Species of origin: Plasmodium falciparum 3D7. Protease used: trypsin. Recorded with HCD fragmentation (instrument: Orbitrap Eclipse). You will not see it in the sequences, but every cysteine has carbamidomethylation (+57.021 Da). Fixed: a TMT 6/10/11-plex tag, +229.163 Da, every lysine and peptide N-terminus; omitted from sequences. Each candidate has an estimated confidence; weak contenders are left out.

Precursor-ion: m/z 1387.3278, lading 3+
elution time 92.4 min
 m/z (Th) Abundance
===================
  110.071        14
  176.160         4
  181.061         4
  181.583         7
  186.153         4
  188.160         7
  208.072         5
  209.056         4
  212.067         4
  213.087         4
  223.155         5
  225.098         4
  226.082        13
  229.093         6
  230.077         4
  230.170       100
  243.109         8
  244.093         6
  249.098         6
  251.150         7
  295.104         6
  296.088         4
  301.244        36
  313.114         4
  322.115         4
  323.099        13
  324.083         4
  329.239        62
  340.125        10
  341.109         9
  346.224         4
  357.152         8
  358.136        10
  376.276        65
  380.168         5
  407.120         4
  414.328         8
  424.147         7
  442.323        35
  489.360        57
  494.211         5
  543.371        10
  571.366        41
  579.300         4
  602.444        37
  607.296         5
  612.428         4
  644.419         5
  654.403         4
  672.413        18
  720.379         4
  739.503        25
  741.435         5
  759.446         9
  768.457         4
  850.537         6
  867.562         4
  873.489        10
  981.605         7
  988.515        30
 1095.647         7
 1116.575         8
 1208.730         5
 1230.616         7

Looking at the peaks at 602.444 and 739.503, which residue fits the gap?
The two peaks differ by 137.059; this matches histidine (H), residue mass 137.059.

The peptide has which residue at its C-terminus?
Residue: lysine (K).

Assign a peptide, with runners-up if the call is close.
1) VIETSNDQNQNNQNDQNDQQS[+79.9663]DILNNQHLLK (high, 99%)

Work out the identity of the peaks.
tag ion (230.170), y1 (376.276), b1 (329.239), y2 (489.360), b3 (571.366), y3 (602.444), a1 (301.244), b2 (442.323), b7 (988.515), y4 (739.503), b4 (672.413), H immonium (110.071), a3 (543.371), internal NDQ (358.136), b6 (873.489), b5 (759.446), internal NQN (357.152), b8 (1116.575), internal QN (243.109), a2 (414.328), y7 (1095.647), y6 (981.605), internal HL (251.150), b9 (1230.616), internal DQ (244.093), y5-NH3 (850.537), internal NN (229.093), a4 (644.419), y8 (1208.730), internal NNQH (494.211), internal HL-CO (223.155), b5-H2O (741.435), internal NQH (380.168), internal ND (230.077), y5 (867.562), b4-H2O (654.403)

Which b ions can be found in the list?
b1, b2, b3, b4, b5, b6, b7, b8 and b9.